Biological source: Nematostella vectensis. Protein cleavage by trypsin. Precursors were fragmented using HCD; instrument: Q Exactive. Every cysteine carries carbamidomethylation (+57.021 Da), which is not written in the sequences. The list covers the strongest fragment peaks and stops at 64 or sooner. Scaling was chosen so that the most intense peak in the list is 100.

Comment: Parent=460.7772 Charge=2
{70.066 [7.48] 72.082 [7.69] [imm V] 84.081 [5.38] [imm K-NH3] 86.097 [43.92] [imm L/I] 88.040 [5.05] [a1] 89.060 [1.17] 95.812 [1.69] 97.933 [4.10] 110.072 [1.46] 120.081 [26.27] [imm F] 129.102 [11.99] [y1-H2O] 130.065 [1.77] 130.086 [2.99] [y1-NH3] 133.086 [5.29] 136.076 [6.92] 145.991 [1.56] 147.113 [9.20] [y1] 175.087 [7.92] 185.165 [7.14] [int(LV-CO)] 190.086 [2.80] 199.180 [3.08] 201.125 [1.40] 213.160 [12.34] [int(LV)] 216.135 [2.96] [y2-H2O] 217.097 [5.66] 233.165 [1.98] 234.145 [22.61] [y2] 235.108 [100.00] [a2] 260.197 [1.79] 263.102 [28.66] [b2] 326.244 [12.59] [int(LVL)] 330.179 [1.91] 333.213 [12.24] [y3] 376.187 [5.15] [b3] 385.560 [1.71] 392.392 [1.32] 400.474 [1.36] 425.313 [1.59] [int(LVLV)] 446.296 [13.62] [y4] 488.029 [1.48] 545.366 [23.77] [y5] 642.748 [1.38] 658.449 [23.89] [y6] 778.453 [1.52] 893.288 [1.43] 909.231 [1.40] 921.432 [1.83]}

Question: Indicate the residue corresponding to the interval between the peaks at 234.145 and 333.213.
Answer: They sit 99.068 apart, and that matches valine (V) (residue mass 99.068).

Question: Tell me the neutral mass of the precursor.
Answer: 919.540 Da; that is (m/z − 1.00728) times 2.

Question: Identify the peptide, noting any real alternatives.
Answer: {"DFLVLVSK": 0.99}